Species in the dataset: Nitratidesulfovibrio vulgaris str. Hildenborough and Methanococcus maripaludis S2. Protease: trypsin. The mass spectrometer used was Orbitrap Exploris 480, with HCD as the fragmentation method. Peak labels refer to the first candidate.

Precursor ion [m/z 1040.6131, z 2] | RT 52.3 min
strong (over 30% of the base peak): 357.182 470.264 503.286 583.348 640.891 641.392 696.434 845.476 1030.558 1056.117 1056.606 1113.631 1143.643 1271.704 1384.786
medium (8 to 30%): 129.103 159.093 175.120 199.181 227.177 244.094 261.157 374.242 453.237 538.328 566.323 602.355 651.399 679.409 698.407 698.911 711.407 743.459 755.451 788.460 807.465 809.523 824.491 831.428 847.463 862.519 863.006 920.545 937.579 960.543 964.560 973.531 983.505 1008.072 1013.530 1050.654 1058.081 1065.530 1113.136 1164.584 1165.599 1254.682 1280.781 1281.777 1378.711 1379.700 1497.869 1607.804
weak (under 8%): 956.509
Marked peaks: 129.103 (y1-H2O+); 199.181 (a2+); 227.177 (b2+); 244.094 (int(NE)); 261.157 (y2+); 374.242 (y3+); 470.264 (int(LINE)); 503.286 (y4+); 566.323 (b5-NH3+); 583.348 (b5+); 602.355 (y5+); 679.409 (b6-NH3+); 696.434 (b6+); 788.460 (y7+); 809.523 (b7+); 845.476 (y8+); 920.545 (b8-NH3+); 937.579 (b8+); 956.509 (y9-NH3+); 973.531 (y9+); 1013.530 (y10-NH3+); 1030.558 (y10+); 1050.654 (b9+); 1143.643 (y11+); 1254.682 (y12-NH3+); 1271.704 (y12+); 1384.786 (y13+); 1497.869 (y14+)
First choice: LLINELLQLGQGSVVELNK
Confidence in the match: high
Mods: none; Precursor mass error: +8.5 ppm; Explained intensity: 52%; Bonds covered: 13 of 18; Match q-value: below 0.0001; Source protein: Flagellar motor switch protein FliN (fliN, Q72G17); Position in protein: 107-125; Organism: Nitratidesulfovibrio vulgaris; Residues the ladder does not order: I3-E5, S13-V14, N18-K19